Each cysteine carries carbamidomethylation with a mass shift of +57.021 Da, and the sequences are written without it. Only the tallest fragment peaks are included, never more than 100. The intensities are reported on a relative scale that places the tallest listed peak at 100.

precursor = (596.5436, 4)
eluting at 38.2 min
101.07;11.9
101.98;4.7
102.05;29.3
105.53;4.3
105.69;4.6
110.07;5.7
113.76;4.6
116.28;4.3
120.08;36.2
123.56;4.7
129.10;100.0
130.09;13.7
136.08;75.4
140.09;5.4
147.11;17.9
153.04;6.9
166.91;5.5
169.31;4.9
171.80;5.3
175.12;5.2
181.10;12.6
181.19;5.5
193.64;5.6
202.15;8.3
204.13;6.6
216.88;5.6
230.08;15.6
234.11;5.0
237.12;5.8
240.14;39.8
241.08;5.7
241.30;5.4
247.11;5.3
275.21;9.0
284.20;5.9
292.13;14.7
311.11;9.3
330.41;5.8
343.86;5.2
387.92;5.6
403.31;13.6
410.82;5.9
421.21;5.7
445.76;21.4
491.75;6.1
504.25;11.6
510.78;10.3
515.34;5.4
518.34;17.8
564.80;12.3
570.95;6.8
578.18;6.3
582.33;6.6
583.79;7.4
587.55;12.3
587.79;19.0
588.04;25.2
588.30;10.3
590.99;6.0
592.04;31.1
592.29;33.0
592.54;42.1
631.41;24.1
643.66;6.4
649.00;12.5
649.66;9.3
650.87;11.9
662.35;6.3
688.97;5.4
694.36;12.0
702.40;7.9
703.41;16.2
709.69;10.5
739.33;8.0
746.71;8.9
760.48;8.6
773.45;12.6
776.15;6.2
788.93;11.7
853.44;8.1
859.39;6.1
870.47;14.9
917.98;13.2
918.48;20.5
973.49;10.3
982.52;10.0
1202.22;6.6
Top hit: EKYQEEFEHFQQELDKKK (strong)
Monoisotopic mass: 2382.1492 Da; Error: -1.6 ppm; Share of listed intensity explained: 51%; Cleavages seen: 9 of 17; From protein: Protein ERGIC-53 (LMAN1, P49257); Taxon: Homo sapiens; Residues whose order the peaks leave open: E1-Y3, Q4-E5, E6-E8, F10-E13
Fragment annotation:
y1+	147.11
y2+	275.21
y3+	403.31
y3++	202.15
y4+	518.34
y5+	631.41
y9++	582.33
y10++	650.87
y13++	853.44
b3+	421.21
y1-H2O+	129.10
y1-NH3+	130.09
y3-NH3++	193.64
y15-NH3++	973.49
b2-H2O+	240.14
b11-H2O++	739.33
a1+	102.05
parent-H2O++++	592.04
parent-NH3++++	592.29
immonium Q	101.07
immonium H	110.07
immonium F	120.08
immonium Y	136.08
parent-NH3++++ 13C	592.54

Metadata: Species sampled: Homo sapiens. The peptides come from proteins digested with trypsin. The fragmentation method was HCD.